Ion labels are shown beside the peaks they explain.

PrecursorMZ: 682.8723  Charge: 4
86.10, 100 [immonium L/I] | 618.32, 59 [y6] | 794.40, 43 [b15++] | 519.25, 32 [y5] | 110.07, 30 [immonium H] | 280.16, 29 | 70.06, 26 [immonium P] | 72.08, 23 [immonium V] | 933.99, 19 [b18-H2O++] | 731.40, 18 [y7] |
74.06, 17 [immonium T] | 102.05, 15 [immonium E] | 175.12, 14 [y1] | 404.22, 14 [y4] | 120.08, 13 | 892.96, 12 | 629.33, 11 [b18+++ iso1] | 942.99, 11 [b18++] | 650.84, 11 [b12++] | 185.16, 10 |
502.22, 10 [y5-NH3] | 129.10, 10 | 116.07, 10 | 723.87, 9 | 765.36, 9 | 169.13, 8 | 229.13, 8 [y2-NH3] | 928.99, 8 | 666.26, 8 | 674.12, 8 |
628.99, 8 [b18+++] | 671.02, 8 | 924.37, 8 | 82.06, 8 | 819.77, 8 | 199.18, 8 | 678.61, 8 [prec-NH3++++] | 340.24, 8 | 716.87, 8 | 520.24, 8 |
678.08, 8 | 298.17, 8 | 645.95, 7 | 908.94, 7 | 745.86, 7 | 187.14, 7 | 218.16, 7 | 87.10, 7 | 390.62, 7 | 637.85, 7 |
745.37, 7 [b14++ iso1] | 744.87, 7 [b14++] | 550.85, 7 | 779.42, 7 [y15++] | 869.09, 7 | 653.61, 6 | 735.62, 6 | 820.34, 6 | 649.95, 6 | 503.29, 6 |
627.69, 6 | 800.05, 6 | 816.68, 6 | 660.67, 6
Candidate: LQGHITAEALHEMGVPVTLIVDSAAR
How sure: 90%
Mods: none
Calculated monoisotopic mass: 2727.4378 Da
Intensity explained: 60%
Backbone bonds with an ion: 10 of 25
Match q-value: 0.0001
From protein: Ribose 1,5-bisphosphate isomerase (HFX_0963, I3R372)
Position in protein: 160-185
Protein's organism: Haloferax mediterranei
Observed mass: 2727.460 Da
Residues whose order the peaks leave open: L1-H11, M13-G14, P16-T18, S23-A25

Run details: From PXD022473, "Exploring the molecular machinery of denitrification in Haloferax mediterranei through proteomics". Species: Haloferax mediterranei ATCC 33500. Conditions of this sample: strain: R-4 (ATCC 33500); material: membrane fraction (detergent micelles); genotype: wild type; treatment: anaerobic with 50 mM nitrate (denitrifying); time: 6 days anaerobic incubation; medium: 20% salt water with 0.5% yeast extract; extract: Triton X-100 solubilised membrane proteins; method: reversed-phase peptide LC, positive ESI QTOF, Auto MS/MS. Cleavage enzyme: trypsin. Ion dissociation was performed by CID.